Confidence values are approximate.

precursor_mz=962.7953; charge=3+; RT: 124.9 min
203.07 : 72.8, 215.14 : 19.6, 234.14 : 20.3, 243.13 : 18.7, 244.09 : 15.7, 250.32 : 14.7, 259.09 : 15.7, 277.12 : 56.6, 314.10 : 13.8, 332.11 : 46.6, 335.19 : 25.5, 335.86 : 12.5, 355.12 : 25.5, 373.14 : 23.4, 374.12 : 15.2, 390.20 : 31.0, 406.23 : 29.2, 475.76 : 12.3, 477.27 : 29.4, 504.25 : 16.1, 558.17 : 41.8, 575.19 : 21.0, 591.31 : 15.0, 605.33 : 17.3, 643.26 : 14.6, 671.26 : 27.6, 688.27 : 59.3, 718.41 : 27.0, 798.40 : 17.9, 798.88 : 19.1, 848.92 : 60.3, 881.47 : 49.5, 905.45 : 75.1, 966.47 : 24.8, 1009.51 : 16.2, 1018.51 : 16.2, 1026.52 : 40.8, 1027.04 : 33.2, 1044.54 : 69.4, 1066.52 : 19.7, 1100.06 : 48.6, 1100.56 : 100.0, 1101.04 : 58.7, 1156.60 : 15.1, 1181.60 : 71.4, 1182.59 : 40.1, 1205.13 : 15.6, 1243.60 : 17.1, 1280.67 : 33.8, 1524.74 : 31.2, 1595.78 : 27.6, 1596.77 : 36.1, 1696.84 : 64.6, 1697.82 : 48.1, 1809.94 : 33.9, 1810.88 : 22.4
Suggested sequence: SDEENLFEIITADEVHYYLQAATSK
Estimated confidence: very strong
Mods: none; Formula: C128H192N30O46; Error: +1.2 ppm; Matched intensity: 76%; Bonds covered: 19 of 24; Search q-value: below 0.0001; Protein's organism: Mus musculus; Residues whose order the peaks leave open: S1-D2, E4-N5, E8-I9, D13-E14, S24-K25
Peak labels:
203.07 : 72.8 b2, 215.14 : 19.6 internal IT, 234.14 : 20.3 y2, 243.13 : 18.7 internal EI, 244.09 : 15.7 internal EN, 250.32 : 14.7 ?, 259.09 : 15.7 internal EE, 277.12 : 56.6 internal FE, 314.10 : 13.8 b3-H2O, 332.11 : 46.6 b3, 335.19 : 25.5 y3, 335.86 : 12.5 ?, 355.12 : 25.5 internal EEN-H2O, 373.14 : 23.4 internal EEN, 374.12 : 15.2 internal DEE, 390.20 : 31.0 internal LFE, 406.23 : 29.2 y4, 475.76 : 12.3 ?, 477.27 : 29.4 y5, 504.25 : 16.1 ?, 558.17 : 41.8 b5-NH3, 575.19 : 21.0 b5, 591.31 : 15.0 y10^2, 605.33 : 17.3 y6, 643.26 : 14.6 ?, 671.26 : 27.6 b6-NH3, 688.27 : 59.3 b6, 718.41 : 27.0 y7, 798.40 : 17.9 y14^2, 798.88 : 19.1 ?, 848.92 : 60.3 y15^2, 881.47 : 49.5 y8, 905.45 : 75.1 y16^2, 966.47 : 24.8 ?, 1009.51 : 16.2 ?, 1018.51 : 16.2 ?, 1026.52 : 40.8 y18^2, 1027.04 : 33.2 ?, 1044.54 : 69.4 y9, 1066.52 : 19.7 ?, 1100.06 : 48.6 y19^2, 1100.56 : 100.0 y19^2+i, 1101.04 : 58.7 ?, 1156.60 : 15.1 y20^2, 1181.60 : 71.4 y10, 1182.59 : 40.1 ?, 1205.13 : 15.6 ?, 1243.60 : 17.1 ?, 1280.67 : 33.8 y11, 1524.74 : 31.2 y13, 1595.78 : 27.6 y14, 1596.77 : 36.1 ?, 1696.84 : 64.6 y15, 1697.82 : 48.1 ?, 1809.94 : 33.9 y16, 1810.88 : 22.4 ?

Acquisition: Derived from Mus musculus. enzyme=trypsin. Precursors were fragmented using HCD; instrument: Orbitrap Exploris 480.